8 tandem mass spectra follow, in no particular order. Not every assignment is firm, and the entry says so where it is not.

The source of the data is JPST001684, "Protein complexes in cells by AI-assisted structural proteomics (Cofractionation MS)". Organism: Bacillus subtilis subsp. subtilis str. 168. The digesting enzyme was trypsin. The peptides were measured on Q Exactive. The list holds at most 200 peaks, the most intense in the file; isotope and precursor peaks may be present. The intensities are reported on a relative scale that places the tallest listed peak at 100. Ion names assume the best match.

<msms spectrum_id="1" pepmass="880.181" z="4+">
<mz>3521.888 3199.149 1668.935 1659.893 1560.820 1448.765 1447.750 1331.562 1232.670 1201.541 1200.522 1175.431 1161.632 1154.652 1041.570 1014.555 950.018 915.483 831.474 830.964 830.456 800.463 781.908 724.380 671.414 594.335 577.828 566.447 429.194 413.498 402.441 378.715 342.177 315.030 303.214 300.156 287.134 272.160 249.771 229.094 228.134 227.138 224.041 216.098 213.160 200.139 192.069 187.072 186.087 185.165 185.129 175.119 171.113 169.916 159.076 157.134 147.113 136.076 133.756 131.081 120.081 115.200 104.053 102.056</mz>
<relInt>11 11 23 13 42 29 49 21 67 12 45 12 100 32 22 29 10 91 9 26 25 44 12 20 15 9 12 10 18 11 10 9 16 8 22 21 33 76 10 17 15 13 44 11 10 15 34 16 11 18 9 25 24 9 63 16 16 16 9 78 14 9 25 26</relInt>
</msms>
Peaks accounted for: 175.119: y1 +R, 303.214: y2 +K, 671.414: y6, 800.463: y7 +E, 915.483: y8 +D, 1014.555: y9 +V, 1161.632: y10 +F, 1232.670: y11 +A, 1447.750: y13 +SQ, 724.380: y13++, 1560.820: y14 +I, 1659.893: y15 +V, 830.456: y15++, 159.076: b2 +SA, 272.160: b3 +I, 1200.522: b11, 1331.562: b12 +M, 200.139: y3-NH3++, 131.081: a2, 157.134: AI-CO internal, 185.129: AI internal, 185.165: LV-CO internal, 186.087: AN internal, 187.072: DA internal, 213.160: LV internal, 216.098: SQ internal, 228.134: NL internal, 229.094: NN internal, 287.134: SQA internal, 342.177: NNL internal, 102.056: immonium E, 104.053: immonium M, 120.081: immonium F, 136.076: immonium Y, 830.964: y15++ isotope, 1448.765: y13 isotope
Top hit: SAIANAEHNYEMDANNLVISQAFVDEGPTLKR [0.90]
Elemental formula: C151H237N43O52S
Calculated monoisotopic mass: 3516.6943 Da
From protein: Large ribosomal subunit protein uL22 (rplV, P42060)
Precursor neutral mass: 3516.695 Da

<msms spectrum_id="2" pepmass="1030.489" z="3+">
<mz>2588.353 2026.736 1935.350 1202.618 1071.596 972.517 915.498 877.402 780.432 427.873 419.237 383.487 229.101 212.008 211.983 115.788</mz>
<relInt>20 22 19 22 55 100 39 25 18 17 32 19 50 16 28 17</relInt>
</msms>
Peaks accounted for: 419.237: y3 +PFR, 915.498: y9, 972.517: y10 +G, 1071.596: y11 +V, 1202.618: y12 +M, 229.101: PM internal
Top hit: TPQSGFQM[Oxidation]PNDPETPMIMVGPGTGIAPFR [0.30]; alternatively TPQSGFQMPNDPETPM[Oxidation]IMVGPGTGIAPFR [0.30]
Precursor neutral mass: 3088.445 Da

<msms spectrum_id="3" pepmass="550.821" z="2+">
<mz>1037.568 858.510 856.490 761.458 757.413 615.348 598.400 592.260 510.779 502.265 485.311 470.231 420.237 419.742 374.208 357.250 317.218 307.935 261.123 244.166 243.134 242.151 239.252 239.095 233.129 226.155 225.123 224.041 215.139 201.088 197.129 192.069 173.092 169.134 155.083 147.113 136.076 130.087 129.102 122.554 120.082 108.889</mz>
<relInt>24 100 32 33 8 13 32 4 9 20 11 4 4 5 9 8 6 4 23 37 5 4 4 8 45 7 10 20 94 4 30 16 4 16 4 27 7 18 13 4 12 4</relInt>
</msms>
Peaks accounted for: 147.113: y1 +K, 244.166: y2 +P, 357.250: y3 +L, 485.311: y4 +Q, 761.458: y6 +YL, 858.510: y7 +P, 243.134: b2 +EL, 129.102: y1-H2O, 130.087: y1-NH3, 226.155: y2-H2O, 225.123: b2-H2O, 215.139: a2, 233.129: PY-CO internal, 242.151: LQ internal, 261.123: PY internal, 374.208: LPY internal, 502.265: PYLQ internal, 615.348: PYLQL internal, 136.076: immonium Y
Top hit: ELPYLQLPK [0.99]
Elemental formula: C53H85N11O14
Calculated monoisotopic mass: 1099.6277 Da
From protein: Phosphoenolpyruvate-protein phosphotransferase (ptsI, P08838)
Precursor neutral mass: 1099.627 Da

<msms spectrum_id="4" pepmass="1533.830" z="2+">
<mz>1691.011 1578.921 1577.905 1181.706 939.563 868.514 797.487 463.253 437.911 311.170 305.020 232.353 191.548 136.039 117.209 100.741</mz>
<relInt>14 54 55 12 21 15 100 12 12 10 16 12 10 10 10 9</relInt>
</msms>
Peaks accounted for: 797.487: y7, 868.514: y8 +A, 939.563: y9 +A, 1181.706: y11 +IE, 1577.905: y15, 1691.011: y16 +I, 311.170: PNV internal, 1578.921: y15 isotope
Top hit: IGMTQVFAENGDLIPVTVIEAAPNVVLQK [0.60]
Precursor neutral mass: 3065.645 Da

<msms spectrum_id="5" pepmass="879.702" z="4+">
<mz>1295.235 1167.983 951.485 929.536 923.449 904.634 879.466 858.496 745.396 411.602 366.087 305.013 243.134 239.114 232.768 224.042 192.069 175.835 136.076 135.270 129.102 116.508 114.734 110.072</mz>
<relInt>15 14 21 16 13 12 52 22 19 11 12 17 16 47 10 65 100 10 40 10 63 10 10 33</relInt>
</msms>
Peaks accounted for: 858.496: y8, 929.536: y9 +A, 239.114: b2 +TH, 923.449: b8, 110.072: immonium H, 136.076: immonium Y
Top hit: THQSQEVISAYQDLTKEELEEKAIEVTIAGR [0.60]
Precursor neutral mass: 3514.779 Da

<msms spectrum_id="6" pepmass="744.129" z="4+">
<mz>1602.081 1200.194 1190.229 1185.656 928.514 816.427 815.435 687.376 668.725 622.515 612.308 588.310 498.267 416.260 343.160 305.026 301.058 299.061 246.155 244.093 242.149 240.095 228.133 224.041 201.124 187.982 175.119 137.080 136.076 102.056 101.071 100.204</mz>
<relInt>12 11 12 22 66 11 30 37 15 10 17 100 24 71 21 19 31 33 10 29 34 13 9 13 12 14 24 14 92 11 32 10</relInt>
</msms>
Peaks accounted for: 175.119: y1 +R, 246.155: y2 +A, 416.260: y4 +GI, 588.310: y6 +GD, 687.376: y7 +V, 815.435: y8 +Q, 928.514: y9 +I, 1185.656: y12 +GTV, 498.267: b4, 612.308: b5 +N, 240.095: b2-NH3, 101.071: a1, 201.124: TV internal, 228.133: VQ internal, 242.149: QI internal, 244.093: QD internal, 343.160: VQD internal, 102.056: immonium E, 136.076: immonium Y, 137.080: immonium Y isotope
Top hit: QQIQNYQSDIEVQDVGTVIQVGDGIAR [0.90]
Elemental formula: C126H205N37O46
Calculated monoisotopic mass: 2972.4839 Da
From protein: ATP synthase subunit alpha (atpA, P37808)
Precursor neutral mass: 2972.487 Da

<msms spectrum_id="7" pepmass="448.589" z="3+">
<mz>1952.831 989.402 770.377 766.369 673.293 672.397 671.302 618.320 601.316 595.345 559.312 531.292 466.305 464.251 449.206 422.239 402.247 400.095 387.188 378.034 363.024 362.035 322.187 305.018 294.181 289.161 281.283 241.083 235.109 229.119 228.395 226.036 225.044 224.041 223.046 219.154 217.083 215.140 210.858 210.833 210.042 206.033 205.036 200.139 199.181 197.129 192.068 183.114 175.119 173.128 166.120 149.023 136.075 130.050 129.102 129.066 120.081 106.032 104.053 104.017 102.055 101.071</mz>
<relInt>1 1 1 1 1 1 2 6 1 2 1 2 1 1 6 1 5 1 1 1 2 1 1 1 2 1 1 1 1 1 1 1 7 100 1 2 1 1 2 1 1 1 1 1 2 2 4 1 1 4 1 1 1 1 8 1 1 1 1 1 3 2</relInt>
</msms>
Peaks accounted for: 175.119: y1 +R, 289.161: y2 +N, 402.247: y3 +L, 531.292: y4 +E, 618.320: y5 +S, 466.305: b4-H2O, 595.345: b5-H2O, 102.055: a1, 215.140: a2
Top hit: EIKIEISELNR [0.90]
Elemental formula: C58H102N16O20
Calculated monoisotopic mass: 1342.7456 Da
From protein: Keratin, type II cytoskeletal 2 epidermal (KRT2, P35908)
Precursor neutral mass: 1342.745 Da

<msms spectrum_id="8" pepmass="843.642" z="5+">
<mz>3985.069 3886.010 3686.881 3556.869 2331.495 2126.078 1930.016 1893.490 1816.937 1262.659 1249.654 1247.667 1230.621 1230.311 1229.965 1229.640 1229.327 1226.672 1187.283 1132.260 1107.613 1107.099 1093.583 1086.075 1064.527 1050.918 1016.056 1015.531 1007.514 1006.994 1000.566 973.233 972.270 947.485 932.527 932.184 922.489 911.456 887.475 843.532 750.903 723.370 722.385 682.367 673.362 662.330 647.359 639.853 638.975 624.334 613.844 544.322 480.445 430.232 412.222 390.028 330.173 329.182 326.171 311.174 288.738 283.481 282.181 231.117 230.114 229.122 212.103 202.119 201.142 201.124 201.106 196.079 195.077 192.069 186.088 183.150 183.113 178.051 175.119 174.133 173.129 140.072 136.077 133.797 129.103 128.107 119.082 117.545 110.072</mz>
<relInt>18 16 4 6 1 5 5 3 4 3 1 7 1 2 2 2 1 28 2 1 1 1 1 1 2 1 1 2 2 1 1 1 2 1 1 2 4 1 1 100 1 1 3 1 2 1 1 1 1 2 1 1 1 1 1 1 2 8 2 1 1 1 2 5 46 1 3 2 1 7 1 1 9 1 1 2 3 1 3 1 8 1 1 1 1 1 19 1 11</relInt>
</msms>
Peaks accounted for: 175.119: y1 +R, 544.322: y4 +QIQ, 673.362: y5 +E, 1000.566: y8 +ITL, 1226.672: y10 +PE, 613.844: y10++, 682.367: y11++ +H, 750.903: y12++ +H, 1816.937: y15 +STQ, 1930.016: y16 +I, 1107.099: y19++ +AIV, 1093.583: y28+++, 3556.869: y30 +YD, 1229.327: y31+++ +E, 3886.010: y33 +TV, 3985.069: y34 +V, 230.114: b2 +TQ, 329.182: b3 +V, 430.232: b4 +T, 212.103: b2-H2O, 311.174: b3-H2O, 412.222: b4-H2O, 202.119: a2, 173.129: VT-CO internal, 183.113: VT-H2O internal, 201.124: VT internal, 110.072: immonium H, 136.077: immonium Y, 174.133: VT-CO internal isotope, 231.117: b2 isotope
Top hit: TQVTVEYDENNKPVRIDAIVISTQHHPEITLEQIQR [0.90]
Elemental formula: C183H297N53O61
Calculated monoisotopic mass: 4213.1767 Da
From protein: S-adenosylmethionine synthase (metK, P54419)
Precursor neutral mass: 4213.174 Da